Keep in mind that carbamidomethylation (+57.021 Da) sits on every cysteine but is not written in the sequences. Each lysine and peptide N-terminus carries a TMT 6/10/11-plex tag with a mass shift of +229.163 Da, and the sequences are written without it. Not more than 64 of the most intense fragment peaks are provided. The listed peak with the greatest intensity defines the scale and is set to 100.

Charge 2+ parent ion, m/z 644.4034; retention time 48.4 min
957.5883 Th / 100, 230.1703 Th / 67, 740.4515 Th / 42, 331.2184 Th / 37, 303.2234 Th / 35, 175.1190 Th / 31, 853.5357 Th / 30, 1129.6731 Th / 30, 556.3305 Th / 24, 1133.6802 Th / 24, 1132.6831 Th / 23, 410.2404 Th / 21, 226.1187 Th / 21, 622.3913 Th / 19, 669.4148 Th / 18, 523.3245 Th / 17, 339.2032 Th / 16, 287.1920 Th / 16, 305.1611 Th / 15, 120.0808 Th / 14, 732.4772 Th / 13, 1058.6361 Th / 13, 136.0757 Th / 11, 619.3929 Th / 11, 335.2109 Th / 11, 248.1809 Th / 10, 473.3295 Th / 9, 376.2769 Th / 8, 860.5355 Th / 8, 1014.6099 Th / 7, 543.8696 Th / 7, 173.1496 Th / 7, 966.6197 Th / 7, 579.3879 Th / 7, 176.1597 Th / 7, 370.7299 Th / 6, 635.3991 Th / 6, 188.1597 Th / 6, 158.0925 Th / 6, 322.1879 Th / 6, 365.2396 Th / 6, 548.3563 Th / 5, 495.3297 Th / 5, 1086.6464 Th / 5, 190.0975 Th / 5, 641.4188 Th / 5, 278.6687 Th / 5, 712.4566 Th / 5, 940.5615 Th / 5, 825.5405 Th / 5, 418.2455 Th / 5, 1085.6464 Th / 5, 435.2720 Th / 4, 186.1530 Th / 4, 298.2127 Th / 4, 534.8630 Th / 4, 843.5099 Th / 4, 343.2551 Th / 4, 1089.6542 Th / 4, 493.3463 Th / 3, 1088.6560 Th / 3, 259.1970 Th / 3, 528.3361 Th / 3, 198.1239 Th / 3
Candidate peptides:
- TPQLALIFR: very high
Theoretical neutral mass: 1286.7913 Da
Error: +0.7 ppm
Intensity explained: 68%
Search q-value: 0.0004
From protein: Guanine deaminase (Gda, F7E134)
Protein positions: 104-112
Taxon: Rattus norvegicus
Measured neutral mass: 1286.792 Da
Order not fixed by the main ion series: none
Interpreted peaks: 120.0808 = imm. F, 158.0925 = y1-NH3, 175.1190 = y1, 198.1239 = internal-PQ-CO, 226.1187 = internal-PQ, 230.1703 = whole tag, 298.2127 = internal-LAL, 303.2234 = a1, 305.1611 = y2-NH3, 322.1879 = y2, 331.2184 = b1, 339.2032 = internal-PQL, 410.2404 = internal-PQLA, 418.2455 = y3-NH3, 435.2720 = y3, 523.3245 = internal-PQLAL, 528.3361 = a3, 548.3563 = y4, 556.3305 = b3, 619.3929 = y5, 635.3991 = p-H2O++, 641.4188 = a4, 669.4148 = b4, 712.4566 = a5, 732.4772 = y6, 740.4515 = b5, 825.5405 = a6, 843.5099 = y7-NH3, 853.5357 = b6, 860.5355 = y7, 940.5615 = y8-NH3, 957.5883 = y8, 966.6197 = b7

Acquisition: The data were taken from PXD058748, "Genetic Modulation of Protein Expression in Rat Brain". Origin (species): Rattus norvegicus. Sample details: material: whole brain. Enzymatic digestion was performed using trypsin. MS/MS on Orbitrap Fusion, fragmentation by HCD.